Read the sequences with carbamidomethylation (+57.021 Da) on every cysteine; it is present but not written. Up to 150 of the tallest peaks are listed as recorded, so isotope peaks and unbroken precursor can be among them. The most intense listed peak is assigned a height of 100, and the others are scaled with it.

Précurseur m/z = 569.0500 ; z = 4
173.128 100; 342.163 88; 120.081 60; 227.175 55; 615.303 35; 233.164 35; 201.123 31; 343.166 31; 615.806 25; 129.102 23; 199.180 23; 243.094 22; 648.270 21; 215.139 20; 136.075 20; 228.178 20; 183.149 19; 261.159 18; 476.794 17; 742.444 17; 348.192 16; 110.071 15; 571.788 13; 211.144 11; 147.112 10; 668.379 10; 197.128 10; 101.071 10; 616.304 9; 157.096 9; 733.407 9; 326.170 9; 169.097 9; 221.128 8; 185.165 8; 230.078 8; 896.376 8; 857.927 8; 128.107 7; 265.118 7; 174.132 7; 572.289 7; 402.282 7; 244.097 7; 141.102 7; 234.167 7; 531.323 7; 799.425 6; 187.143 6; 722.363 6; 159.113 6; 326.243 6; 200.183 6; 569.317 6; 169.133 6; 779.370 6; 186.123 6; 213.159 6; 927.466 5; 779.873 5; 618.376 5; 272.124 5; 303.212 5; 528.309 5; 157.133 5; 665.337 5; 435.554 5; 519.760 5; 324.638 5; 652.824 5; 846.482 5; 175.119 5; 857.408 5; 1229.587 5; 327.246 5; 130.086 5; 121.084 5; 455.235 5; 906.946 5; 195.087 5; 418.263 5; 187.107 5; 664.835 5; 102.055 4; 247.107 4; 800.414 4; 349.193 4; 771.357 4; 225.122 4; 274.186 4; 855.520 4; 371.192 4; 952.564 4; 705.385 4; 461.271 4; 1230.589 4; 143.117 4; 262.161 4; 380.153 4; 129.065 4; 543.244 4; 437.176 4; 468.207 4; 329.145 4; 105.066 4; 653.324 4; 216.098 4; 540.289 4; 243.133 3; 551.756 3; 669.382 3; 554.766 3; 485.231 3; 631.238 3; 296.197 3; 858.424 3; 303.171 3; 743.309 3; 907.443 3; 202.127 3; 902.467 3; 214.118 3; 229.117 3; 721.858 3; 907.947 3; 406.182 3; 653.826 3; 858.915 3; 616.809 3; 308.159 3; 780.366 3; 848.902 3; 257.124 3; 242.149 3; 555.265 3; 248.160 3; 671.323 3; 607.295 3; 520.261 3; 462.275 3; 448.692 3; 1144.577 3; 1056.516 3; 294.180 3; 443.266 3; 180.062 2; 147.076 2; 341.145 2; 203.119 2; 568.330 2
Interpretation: SIFIVGVDNVSSQQMHEVRK
Assignment confidence: secure
Formula: C98H161N29O31S | Calculated monoisotopic mass: 2272.1634 Da | Precursor mass error: +3.3 ppm | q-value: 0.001 | From protein: 60S acidic ribosomal protein P0 (DASC09_061210, A0AAV5QWH3) | Position in protein: 24-43 | Precursor neutral mass: 2272.171 Da
Labelled peaks: 147.11 [y1]; 303.21 [y2]; 402.28 [y3]; 531.32 [y4]; 668.38 [y5]; 799.43 [y6]; 927.47 [y7]; 571.79 [y9²⁺]; 1229.59 [y10]; 615.30 [y10²⁺]; 664.84 [y11²⁺]; 721.86 [y12²⁺]; 779.37 [y13²⁺]; 857.41 [y15²⁺]; 906.95 [y16²⁺]; 201.12 [b2]; 348.19 [b3]; 461.27 [b4]; 129.10 [y1-H2O]; 130.09 [y1-NH3]; 455.24 [y7-H2O²⁺]; 519.76 [y8-NH3²⁺]; 848.90 [y15-NH3²⁺]; 443.27 [b4-H2O]; 173.13 [a2]; 272.12 [int(GVD)]; 329.15 [int(VDN)]; 371.19 [int(VGVD)]; 101.07 [imm. Q]; 102.06 [imm. E]; 110.07 [imm. H]; 120.08 [imm. F]; 121.08 [imm. F M+1]; 174.13 [a2 M+1]; 202.13 [b2 M+1]; 349.19 [b3 M+1]; 462.28 [b4 M+1]; 520.26 [y8-NH3²⁺ M+1]; 572.29 [y9²⁺ M+1]; 615.81 [y10²⁺ M+1]; 616.30 [y10²⁺ M+2]; 616.81 [y10²⁺ M+3]; 665.34 [y11²⁺ M+1]; 669.38 [y5 M+1]; 779.87 [y13²⁺ M+1]; 907.44 [y16²⁺ M+1]; 907.95 [y16²⁺ M+2]; 1230.59 [y10 M+1]

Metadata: Biological source: Saccharomycopsis capsularis. Conditions of this sample: strain: CBS5638; material: cells; time: 3 days (vegetative growth); medium: YPD agar. Digest: trypsin. Tandem mass spectra were obtained on Q Exactive by means of HCD fragmentation.